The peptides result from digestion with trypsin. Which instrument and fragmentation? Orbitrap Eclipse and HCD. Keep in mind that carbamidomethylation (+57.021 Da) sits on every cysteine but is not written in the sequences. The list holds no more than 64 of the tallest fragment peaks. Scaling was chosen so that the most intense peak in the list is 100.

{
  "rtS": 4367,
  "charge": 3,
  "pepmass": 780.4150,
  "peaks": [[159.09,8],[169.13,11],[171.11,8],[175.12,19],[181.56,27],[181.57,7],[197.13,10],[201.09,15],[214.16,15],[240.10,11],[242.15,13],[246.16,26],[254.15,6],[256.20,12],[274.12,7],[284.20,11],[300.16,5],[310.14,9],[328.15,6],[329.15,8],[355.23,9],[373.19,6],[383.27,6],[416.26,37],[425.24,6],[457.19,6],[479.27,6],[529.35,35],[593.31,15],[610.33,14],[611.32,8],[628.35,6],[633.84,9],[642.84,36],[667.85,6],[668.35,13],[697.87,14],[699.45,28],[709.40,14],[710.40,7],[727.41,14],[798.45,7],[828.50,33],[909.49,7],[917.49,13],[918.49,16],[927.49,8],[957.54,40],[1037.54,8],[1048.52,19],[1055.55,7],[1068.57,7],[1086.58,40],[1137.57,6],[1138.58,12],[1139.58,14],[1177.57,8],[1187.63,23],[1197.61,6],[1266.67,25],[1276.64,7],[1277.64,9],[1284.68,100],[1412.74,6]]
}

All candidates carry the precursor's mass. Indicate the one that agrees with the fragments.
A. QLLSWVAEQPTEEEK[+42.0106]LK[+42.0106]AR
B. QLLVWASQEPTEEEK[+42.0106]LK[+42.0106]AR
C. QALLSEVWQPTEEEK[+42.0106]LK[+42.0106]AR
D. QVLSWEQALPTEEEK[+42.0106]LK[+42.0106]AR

Choose A, QLLSWVAEQPTEEEK[+42.0106]LK[+42.0106]AR. Matches (b and y ions) = 20 for A, 16 for B, 15 for C and 13 for D.

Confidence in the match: high, 90%
Peak assignments:
175.12: y1
246.16: y2
416.26: y3
529.35: y4
699.45: y5
828.50: y6
957.54: y7
479.27: y7++
1086.58: y8
1187.63: y9
1284.68: y10
642.84: y10++
1412.74: y11
242.15: b2
355.23: b3
628.35: b5
727.41: b6
798.45: b7
927.49: b8
1055.55: b9
1068.57: y8-H2O
1266.67: y10-H2O
633.84: y10-H2O++
697.87: y11-H2O++
425.24: b4-NH3
610.33: b5-H2O
611.32: b5-NH3
709.40: b6-H2O
909.49: b8-H2O
1037.54: b9-H2O
214.16: a2
171.11: int VA
201.09: int AE
256.20: int K[+42.0106]L-CO
274.12: int SW
284.20: int K[+42.0106]L
300.16: int EK[+42.0106]
310.14: int PTE-H2O
328.15: int PTE
329.15: int AEQ
373.19: int SWV
457.19: int PTEE
159.09: imm(W)